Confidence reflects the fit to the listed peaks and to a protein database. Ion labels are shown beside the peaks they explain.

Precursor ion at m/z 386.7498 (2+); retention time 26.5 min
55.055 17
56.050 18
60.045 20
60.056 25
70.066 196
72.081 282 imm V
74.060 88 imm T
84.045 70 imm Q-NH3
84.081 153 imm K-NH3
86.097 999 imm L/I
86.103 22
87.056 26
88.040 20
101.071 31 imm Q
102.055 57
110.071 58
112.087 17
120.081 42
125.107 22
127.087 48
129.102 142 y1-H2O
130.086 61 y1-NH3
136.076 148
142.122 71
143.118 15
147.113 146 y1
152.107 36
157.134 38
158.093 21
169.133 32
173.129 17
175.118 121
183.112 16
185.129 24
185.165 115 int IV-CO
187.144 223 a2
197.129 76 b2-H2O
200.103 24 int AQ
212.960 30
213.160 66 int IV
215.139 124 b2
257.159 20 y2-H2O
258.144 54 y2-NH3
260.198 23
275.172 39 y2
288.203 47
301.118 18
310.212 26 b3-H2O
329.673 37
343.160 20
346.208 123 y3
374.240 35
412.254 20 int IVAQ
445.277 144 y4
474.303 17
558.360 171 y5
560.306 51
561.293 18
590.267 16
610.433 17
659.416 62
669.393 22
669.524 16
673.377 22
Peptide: LTIVAQK (confident)
Modified residues: none
Chemical formula: C35H65N9O10
Intensity explained: 67%
Bond coverage: 5 of 6
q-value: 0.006
Protein match: Stalled ribosome sensor GCN1 (GCN1, A0A3Q1N191)
Position in protein: 367-373
Organism: Bos taurus
Observed mass: 771.485 Da

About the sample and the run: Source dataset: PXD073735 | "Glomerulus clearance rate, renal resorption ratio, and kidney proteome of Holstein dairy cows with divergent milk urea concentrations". The sample analysed here came from Bos taurus. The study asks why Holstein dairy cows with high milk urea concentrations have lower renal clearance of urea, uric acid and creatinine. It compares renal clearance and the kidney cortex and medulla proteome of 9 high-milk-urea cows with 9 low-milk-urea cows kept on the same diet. Conditions of this sample: strain: German Holstein; material: kidney cortex and medulla; medium: total mixed ration, 15% crude protein. Enzyme used for proteolysis: trypsin. Instrument of acquisition: Q Exactive HF.